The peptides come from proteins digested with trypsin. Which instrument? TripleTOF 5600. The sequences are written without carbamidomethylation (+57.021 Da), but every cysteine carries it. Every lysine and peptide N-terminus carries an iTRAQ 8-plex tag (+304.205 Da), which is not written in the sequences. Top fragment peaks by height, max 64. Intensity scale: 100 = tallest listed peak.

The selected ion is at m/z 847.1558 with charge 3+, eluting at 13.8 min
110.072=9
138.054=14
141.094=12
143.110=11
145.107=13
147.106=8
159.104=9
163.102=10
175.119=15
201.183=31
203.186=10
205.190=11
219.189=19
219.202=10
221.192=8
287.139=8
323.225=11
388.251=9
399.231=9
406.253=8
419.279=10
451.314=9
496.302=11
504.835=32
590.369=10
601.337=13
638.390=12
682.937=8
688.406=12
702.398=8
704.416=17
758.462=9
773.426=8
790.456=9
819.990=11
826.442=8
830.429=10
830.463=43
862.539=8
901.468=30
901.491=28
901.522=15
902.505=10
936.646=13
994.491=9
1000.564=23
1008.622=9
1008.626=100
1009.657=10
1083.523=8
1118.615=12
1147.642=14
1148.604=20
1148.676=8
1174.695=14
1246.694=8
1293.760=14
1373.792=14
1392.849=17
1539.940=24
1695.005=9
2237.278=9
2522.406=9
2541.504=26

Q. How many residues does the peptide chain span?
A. 19 residues long.

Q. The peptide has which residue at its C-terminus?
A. Arginine, written R.

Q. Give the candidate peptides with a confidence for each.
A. RKDPSTVFVAGATGQAGIR (99%)

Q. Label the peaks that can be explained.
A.
y1 +R	175.119
y6	601.337
y7 +T	702.398
y8 +A	773.426
y9 +G	830.463
y10 +A	901.491
y11 +V	1000.564
y12 +F	1147.642
y13 +V	1246.694
b3 +RKD	1008.626
b6 +PST	1293.760
b7 +V	1392.849
b8 +F	1539.940
b9^2+ +V	819.990
y4-NH3	399.231
b3-NH3^2+	496.302
b5-H2O	1174.695
b6-H2O^2+	638.390
b7-NH3^2+	688.406
int(TGQ)	287.139

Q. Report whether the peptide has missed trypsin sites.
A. Yes: after R1 and K2 (2 in all).

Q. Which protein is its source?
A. NAD(P)-binding domain-containing protein (Ahy_B03g068348, A0A445A9P7), residues 100 to 118.